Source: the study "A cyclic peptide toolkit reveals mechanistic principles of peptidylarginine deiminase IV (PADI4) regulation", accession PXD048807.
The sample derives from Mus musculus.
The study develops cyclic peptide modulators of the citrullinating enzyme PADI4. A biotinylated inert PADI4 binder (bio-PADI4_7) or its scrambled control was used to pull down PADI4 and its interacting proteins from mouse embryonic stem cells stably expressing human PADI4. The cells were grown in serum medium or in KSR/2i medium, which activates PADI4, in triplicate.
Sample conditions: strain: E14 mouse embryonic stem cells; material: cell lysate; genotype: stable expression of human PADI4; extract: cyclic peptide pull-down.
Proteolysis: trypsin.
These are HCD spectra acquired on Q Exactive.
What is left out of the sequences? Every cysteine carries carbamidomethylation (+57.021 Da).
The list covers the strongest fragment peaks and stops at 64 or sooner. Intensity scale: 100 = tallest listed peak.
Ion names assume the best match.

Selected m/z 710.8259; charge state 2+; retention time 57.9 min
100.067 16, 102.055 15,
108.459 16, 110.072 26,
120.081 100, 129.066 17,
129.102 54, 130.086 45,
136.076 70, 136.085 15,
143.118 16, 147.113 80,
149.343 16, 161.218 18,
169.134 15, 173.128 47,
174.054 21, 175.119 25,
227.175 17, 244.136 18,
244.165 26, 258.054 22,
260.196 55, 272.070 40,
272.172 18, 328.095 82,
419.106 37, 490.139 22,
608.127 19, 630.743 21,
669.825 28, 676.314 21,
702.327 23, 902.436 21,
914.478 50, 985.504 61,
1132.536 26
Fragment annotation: 120.081 imm(F); 129.102 y1-18; 130.086 y1-17; 147.113 y1; 227.175 internal LL; 260.196 y2; 272.070 b2-17; 419.106 b3-17; 490.139 b4-17; 914.478 y7; 985.504 y8; 1132.536 y9
Top hit: QCM[Oxidation]ASCFFLLK
Reliability: 99%
Theoretical neutral mass: 1419.6349 Da
Intensity explained: 48%
Bonds covered: 5 of 10
Precursor neutral mass: 1419.637 Da
Stretches of unproven order: Q1-C2, S5-L9